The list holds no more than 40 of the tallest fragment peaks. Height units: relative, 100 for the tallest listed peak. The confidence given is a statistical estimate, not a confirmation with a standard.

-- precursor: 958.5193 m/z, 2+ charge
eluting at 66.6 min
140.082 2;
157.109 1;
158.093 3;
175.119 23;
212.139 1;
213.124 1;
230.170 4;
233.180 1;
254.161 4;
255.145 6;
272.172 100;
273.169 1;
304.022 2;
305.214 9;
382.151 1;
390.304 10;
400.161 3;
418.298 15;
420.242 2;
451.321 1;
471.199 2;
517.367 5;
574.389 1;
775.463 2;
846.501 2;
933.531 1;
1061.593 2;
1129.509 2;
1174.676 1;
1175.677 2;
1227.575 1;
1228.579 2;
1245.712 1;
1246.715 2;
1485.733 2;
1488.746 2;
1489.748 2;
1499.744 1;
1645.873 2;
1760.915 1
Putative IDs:
  [TMTpro]-IVGSNASQLAHFDPR (prob. 0.99)
Chemical formula: C78[13C]7H135N23[15N]2O25
Monoisotopic mass: 1915.0236 Da
Matched intensity: 85%
Cleavages seen: 11 of 14
Species: Rattus norvegicus
Fragment annotation:
y1 175.119
y2 272.172
b1 418.298
b2 517.367
b3 574.389
b5 775.463
b6 846.501
b7 933.531
b8 1061.593
b9 1174.676
b10 1245.712
y1-H2O 157.109
y1-NH3 158.093
y2-H2O 254.161
y2-NH3 255.145
a1 390.304
internal-HFD 400.161
internal-AHFD 471.199
whole tag 305.214
b9 iso1 1175.677

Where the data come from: Sampled organism(s): Rattus norvegicus. Experimental condition: strain: Wistar (RjHan:WI), male; material: liver; fraction: 1. Protease used: trypsin. MS/MS on Q Exactive HF, fragmentation by HCD.